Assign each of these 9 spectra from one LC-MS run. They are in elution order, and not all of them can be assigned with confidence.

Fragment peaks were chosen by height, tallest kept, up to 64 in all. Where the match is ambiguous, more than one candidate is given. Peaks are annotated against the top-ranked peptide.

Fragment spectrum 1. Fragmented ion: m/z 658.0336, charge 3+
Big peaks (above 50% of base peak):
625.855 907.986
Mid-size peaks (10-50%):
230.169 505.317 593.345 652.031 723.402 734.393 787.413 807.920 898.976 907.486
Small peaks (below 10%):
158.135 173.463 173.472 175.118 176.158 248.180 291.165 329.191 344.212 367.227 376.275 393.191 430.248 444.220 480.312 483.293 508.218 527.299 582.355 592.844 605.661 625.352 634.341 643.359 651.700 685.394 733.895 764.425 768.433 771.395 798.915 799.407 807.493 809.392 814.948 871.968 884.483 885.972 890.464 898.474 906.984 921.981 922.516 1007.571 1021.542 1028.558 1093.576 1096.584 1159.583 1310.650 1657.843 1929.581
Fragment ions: 376.28 y1 +K(+229.16), 505.32 y2 +E, 582.36 y6²⁺, 764.43 y9²⁺ +LND(+21.98), 814.95 y10²⁺ +T, 344.21 b1 +(+229.16)-N, 809.39 b5, 734.39 b9²⁺, 798.92 b10²⁺ +E, 652.03 parent-H2O³⁺, 230.17 cleaved tag
Leading candidate: (+229.16)-NTLNDSK(+229.16)VDEK(+229.16) and a sodium ion in place of a proton (+21.982 Da), position not fixed by the fragments
Estimated probability: 90%
Organism: Chaetomium thermophilum

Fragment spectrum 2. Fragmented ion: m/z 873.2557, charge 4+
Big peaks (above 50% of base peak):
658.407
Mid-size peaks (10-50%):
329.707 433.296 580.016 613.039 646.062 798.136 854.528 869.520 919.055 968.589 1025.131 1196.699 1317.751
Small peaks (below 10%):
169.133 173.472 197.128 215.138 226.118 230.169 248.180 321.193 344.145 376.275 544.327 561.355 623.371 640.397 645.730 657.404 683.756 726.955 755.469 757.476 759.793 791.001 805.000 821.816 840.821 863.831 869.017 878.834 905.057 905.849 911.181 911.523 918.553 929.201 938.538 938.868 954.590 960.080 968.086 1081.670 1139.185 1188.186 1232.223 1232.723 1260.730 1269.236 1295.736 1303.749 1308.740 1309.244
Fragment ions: 376.28 y1 +K(+229.16), 433.30 y2 +G, 561.36 y3 +Q, 658.41 y4 +P, 329.71 y4²⁺, 757.48 y5 +V, 854.53 y6 +P, 726.96 b10²⁺, 755.47 b11²⁺ +G, 805.00 b12²⁺ +V, 869.52 b13²⁺ +E, 580.02 b13³⁺, 919.06 b14²⁺ +V, 613.04 b14³⁺, 646.06 b15³⁺ +V, 1025.13 b16²⁺ +I, 683.76 b16³⁺, 1081.67 b17²⁺ +L, 1139.19 b18²⁺ +D, 759.79 b18³⁺, 1196.70 b19²⁺ +D, 798.14 b19³⁺, 1232.22 b20²⁺ +A, 821.82 b20³⁺, 1260.73 b21²⁺ +G, 840.82 b21³⁺, 1317.75 b22²⁺ +N, 878.83 b22³⁺, 911.18 b23³⁺ +P, 544.33 y3-NH3, 640.40 y4-H2O, 321.19 y4-NH3²⁺, 960.08 b15-NH3²⁺, 1188.19 b19-NH3²⁺, 1308.74 b22-H2O²⁺, 1309.24 b22-NH3²⁺, 169.13 internal PV-CO, 197.13 internal PV, 226.12 internal PQ, 344.15 internal LDD, 230.17 cleaved tag, 911.52 b23³⁺ isotope, 1232.72 b20²⁺ isotope
Leading candidate: (+229.16)-RK(+229.16)PGTVGLGQGVEVVILDDAGNPVPQGK(+229.16) at M+2
Estimated probability: 45%
Other candidates: (+229.16)-RK(+229.16)PGTVGLGQGVEVVILDDAGN(+0.98)PVPQGK(+229.16) at M+1 (prob. 45%)
Organism: Chaetomium thermophilum

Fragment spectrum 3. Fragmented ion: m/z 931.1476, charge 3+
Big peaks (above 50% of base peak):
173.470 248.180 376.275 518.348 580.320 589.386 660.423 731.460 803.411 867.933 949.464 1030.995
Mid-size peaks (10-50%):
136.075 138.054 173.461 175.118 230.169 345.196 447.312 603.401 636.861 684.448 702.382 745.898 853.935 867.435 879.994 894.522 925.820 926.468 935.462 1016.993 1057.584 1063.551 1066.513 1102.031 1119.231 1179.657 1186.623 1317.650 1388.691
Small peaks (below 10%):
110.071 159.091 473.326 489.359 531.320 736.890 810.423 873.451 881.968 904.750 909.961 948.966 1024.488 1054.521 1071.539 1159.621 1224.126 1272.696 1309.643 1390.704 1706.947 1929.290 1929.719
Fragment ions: 376.28 y1 +K(+229.16), 447.31 y2 +A, 518.35 y3 +A, 589.39 y4 +A, 660.42 y5 +A, 731.46 y6 +A, 894.52 y7 +Y, 1057.58 y8 +Y, 1186.62 y9 +E, 1388.69 y11 +SD, 1016.99 y17²⁺, 1224.13 y19²⁺ +GK(+229.16), 345.20 b1 +(+229.16)-N(+0.98), 580.32 b7²⁺, 636.86 b8²⁺ +L, 702.38 b9²⁺ +M, 745.90 b10²⁺ +S, 803.41 b11²⁺ +D, 867.93 b12²⁺ +E, 949.46 b13²⁺ +Y, 1031.00 b14²⁺ +Y, 1066.51 b15²⁺ +A, 1102.03 b16²⁺ +A, 736.89 b10-H2O²⁺, 136.08 imm(Y), 230.17 cleaved tag
Leading candidate: (+229.16)-N(+0.98)GK(+229.16)GEVDLMSDEYYAAAAAK(+229.16)
Estimated probability: 99%
Intensity explained: 67%
Organism: Chaetomium thermophilum
Order taken from the database: G2-K3, G4-D7

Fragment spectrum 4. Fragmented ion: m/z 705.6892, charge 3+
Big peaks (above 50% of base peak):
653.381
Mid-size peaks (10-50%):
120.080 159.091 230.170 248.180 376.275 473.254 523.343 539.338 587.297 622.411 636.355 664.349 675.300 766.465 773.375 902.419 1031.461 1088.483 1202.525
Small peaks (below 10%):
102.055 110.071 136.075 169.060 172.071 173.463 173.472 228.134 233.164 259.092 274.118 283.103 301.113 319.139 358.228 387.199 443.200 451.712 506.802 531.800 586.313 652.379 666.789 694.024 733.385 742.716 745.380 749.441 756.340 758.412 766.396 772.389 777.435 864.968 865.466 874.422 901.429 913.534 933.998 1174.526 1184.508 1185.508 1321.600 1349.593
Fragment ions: 376.28 y1 +K(+229.16), 539.34 y2 +Y, 653.38 y3 +N, 766.47 y4 +I, 913.53 y5 +F, 358.23 b1 +(+229.16)-Q, 473.25 b2 +N(+0.98), 587.30 b3 +N, 773.38 b4 +W, 902.42 b5 +E, 1031.46 b6 +E, 1088.48 b7 +G, 1202.53 b8 +N, 1349.59 b9 +F, 636.36 y3-NH3, 749.44 y4-NH3, 1184.51 b8-H2O, 1185.51 b8-NH3, 745.38 a4, 874.42 a5, 1174.53 a8, 1321.60 a9, 172.07 internal GN, 228.13 internal IN, 259.09 internal EE, 283.10 internal EGN-H2O, 301.11 internal EGN, 319.14 internal GNF, 102.06 imm(E), 120.08 imm(F), 136.08 imm(Y), 159.09 imm(W), 230.17 cleaved tag
Leading candidate: (+229.16)-QN(+0.98)NWEEGNFINYK(+229.16)
Estimated probability: 98%
Intensity explained: 75%
Organism: Chaetomium thermophilum
Order taken from the database: none

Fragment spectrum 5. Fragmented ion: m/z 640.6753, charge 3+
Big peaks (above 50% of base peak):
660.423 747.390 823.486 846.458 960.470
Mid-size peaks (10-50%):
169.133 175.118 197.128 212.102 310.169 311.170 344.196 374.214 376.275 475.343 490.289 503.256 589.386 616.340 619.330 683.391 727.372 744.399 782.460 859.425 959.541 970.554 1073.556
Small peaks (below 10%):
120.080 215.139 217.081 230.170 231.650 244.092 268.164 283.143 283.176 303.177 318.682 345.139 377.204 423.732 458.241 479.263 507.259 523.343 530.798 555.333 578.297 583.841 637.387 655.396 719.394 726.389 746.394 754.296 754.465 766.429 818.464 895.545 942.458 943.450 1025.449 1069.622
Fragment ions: 175.12 y1 +R, 303.18 y2 +Q, 374.21 y3 +A, 503.26 y4 +E, 616.34 y5 +I, 744.40 y6 +Q, 859.43 y7 +D, 960.47 y8 +T, 1073.56 y9 +I, 377.20 b1 +(+229.16)-M(+15.99), 490.29 b2 +I, 619.33 b3 +E, 747.39 b4 +Q, 846.46 b5 +V, 959.54 b6 +I, 726.39 y6-H2O, 727.37 y6-NH3, 942.46 y8-H2O, 943.45 y8-NH3, 578.30 y10-NH3²⁺, 555.33 b3-CH4SO, 683.39 b4-CH4SO, 782.46 b5-CH4SO, 895.55 b6-CH4SO, 719.39 a4, 818.46 a5, 197.13 internal IT-H2O, 215.14 internal IT, 217.08 internal TD, 244.09 internal DQ, 345.14 internal TDQ, 230.17 cleaved tag
Leading candidate: (+229.16)-M(+15.99)IEQVITDQIEAQR at M+1
Estimated probability: 99%
Intensity explained: 62%
Organism: Chaetomium thermophilum
Order taken from the database: none

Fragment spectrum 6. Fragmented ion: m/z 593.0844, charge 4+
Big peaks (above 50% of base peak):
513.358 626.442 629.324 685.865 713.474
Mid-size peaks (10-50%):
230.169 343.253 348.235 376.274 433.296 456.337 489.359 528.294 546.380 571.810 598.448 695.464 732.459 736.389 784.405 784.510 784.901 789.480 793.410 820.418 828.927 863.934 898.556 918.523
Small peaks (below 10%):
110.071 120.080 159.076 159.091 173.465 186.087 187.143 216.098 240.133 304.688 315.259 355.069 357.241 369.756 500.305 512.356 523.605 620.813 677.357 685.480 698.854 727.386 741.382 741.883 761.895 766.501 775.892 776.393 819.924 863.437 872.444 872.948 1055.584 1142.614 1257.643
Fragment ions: 376.27 y1 +K(+229.16), 489.36 y2 +I, 732.46 y4 +GW, 918.52 y5 +E(+57.02), 1055.58 y6 +H, 528.29 y6²⁺, 1142.61 y7 +S, 571.81 y7²⁺, 1257.64 y8 +D, 629.32 y8²⁺, 685.87 y9²⁺ +L, 736.39 y10²⁺ +T, 793.41 y11²⁺ +N, 828.93 y12²⁺ +A, 872.44 y13²⁺ +S, 343.25 b1 +(+229.16)-L, 456.34 b2 +I, 513.36 b3 +G, 626.44 b4 +L, 713.47 b5 +S, 784.51 b6 +A, 898.56 b7 +N, 620.81 y8-NH3²⁺, 677.36 y9-NH3²⁺, 727.39 y10-H2O²⁺, 784.41 y11-H2O²⁺, 784.90 y11-NH3²⁺, 819.92 y12-H2O²⁺, 820.42 y12-NH3²⁺, 863.44 y13-H2O²⁺, 863.93 y13-NH3²⁺, 695.46 b5-H2O, 766.50 b6-H2O, 315.26 a1, 598.45 a4, 685.48 a5, 159.08 internal SA, 186.09 internal AN, 216.10 internal NT, 110.07 imm(H), 159.09 imm(W), 230.17 cleaved tag, 872.95 y13²⁺ isotope
Leading candidate: (+229.16)-LIGLSANTLDSHE(+57.02)GWIK(+229.16)
Estimated probability: 35%

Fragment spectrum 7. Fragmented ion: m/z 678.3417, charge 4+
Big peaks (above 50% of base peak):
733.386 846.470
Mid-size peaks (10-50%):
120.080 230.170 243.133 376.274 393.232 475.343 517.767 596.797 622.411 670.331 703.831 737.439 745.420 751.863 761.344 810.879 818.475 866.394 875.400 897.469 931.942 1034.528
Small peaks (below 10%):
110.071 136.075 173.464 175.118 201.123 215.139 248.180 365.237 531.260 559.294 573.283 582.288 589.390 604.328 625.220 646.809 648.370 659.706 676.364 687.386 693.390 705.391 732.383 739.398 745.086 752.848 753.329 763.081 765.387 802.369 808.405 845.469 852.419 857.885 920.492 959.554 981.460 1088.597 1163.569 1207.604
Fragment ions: 376.27 y1 +K(+229.16), 475.34 y2 +V, 622.41 y3 +F, 737.44 y4 +D, 897.47 y5 +C(+57.02), 1034.53 y6 +H, 517.77 y6²⁺, 1163.57 y7 +E, 582.29 y7²⁺, 646.81 y8²⁺ +E, 703.83 y9²⁺ +N, 761.34 y10²⁺ +D, 810.88 y11²⁺ +V, 875.40 y12²⁺ +E, 931.94 y13²⁺ +I, 393.23 b1 +(+229.16)-Y, 676.36 b3 +PW, 733.39 b4 +G, 846.47 b5 +I, 959.55 b6 +I, 1088.60 b7 +E, 573.28 y7-H2O²⁺, 802.37 y11-NH3²⁺, 866.39 y12-H2O²⁺, 365.24 a1, 648.37 a3, 705.39 a4, 818.48 a5, 215.14 internal IE-CO, 243.13 internal IE, 110.07 imm(H), 120.08 imm(F), 136.08 imm(Y), 230.17 cleaved tag
Leading candidate: (+229.16)-YPWGIIEVDNEEHC(+57.02)DFVK(+229.16) at M+2
Estimated probability: 99%
Intensity explained: 77%
Organism: Chaetomium thermophilum
Order taken from the database: P2-W3

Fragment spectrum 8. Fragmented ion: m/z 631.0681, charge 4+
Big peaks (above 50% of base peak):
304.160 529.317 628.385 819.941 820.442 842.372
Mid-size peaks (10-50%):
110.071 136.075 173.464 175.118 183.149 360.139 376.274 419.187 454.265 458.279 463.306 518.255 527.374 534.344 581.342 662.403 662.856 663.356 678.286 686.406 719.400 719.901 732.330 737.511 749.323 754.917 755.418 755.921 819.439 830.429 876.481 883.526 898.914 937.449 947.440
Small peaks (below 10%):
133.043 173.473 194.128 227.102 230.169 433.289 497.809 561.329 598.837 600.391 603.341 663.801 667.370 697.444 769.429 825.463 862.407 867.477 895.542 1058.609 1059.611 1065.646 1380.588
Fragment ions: 175.12 y1 +R, 304.16 y2 +E, 419.19 y3 +D, 518.26 y4 +V, 678.29 y5 +C(+57.02), 749.32 y6 +A, 862.41 y7 +L, 663.80 y11²⁺, 732.33 y12²⁺ +H, 842.37 y14²⁺ +GY, 898.91 y15²⁺ +I, 947.44 y16²⁺ +P, 458.28 b2 +(+229.16)-EV, 529.32 b3 +A, 628.39 b4 +V, 895.54 b7 +PIG, 1058.61 b8 +Y, 662.86 b10²⁺ +HE, 719.40 b11²⁺ +L, 754.92 b12²⁺ +A, 830.43 b13²⁺ +E(+21.98), 600.39 a4, 110.07 imm(H), 133.04 imm(C(cam)), 136.08 imm(Y), 230.17 cleaved tag, 663.36 b10²⁺ isotope, 755.42 b12²⁺ isotope, 755.92 b12²⁺ 2nd isotope
Leading candidate: (+229.16)-EVAVPIGYHELAELAC(+57.02)VDER, carrying a sodium ion in place of a proton (+21.982 Da) at an undetermined site
Estimated probability: 90%
Organism: Chaetomium thermophilum

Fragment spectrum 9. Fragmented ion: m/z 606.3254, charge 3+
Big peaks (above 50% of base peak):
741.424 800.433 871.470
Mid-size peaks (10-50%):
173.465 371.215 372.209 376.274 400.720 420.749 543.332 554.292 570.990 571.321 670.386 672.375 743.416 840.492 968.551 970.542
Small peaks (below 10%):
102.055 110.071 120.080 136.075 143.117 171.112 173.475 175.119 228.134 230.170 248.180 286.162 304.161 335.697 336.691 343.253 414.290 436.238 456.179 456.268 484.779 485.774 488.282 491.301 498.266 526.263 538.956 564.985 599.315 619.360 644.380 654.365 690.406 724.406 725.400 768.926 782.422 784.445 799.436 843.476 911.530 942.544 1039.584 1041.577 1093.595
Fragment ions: 175.12 y1 +R, 343.25 b1 +(+229.16)-L, 414.29 b2 +A, 543.33 b3 +E, 672.38 b4 +E, 743.42 b5 +A, 871.47 b6 +Q, 654.37 b4-H2O, 725.40 b5-H2O, 644.38 a4, 843.48 a6, 102.06 imm(E), 230.17 cleaved tag
Leading candidate: (+229.16)-LAEEAQRRAEEQR at M+2
Estimated probability: 70%
Other candidates: (+229.16)-LAEEAQRRAEEQ(+0.98)R at M+1 (prob. 30%)
Organism: Chaetomium thermophilum

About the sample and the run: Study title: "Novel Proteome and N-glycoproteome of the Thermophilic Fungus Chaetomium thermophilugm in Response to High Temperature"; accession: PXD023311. Species: Thermochaetoides thermophila. The study asks how the thermophilic fungus Chaetomium thermophilum adapts to high temperature. Mycelia grown for 3 days at the minimum, optimum and maximum growth temperatures (30, 50 and 55 °C) were compared by TMT-labelled quantitative proteomics and HILIC-enriched N-glycoproteomics. Conditions of this sample: strain: CGMCC 3.17990; material: mycelium; medium: CCM medium; time: 3 days growth; temperature: 30, 50 and 55 °C mixed in one TMT set; fraction: 11. Proteolytic enzyme: trypsin. The instrument in this experiment was Q Exactive Plus; ions were fragmented by HCD.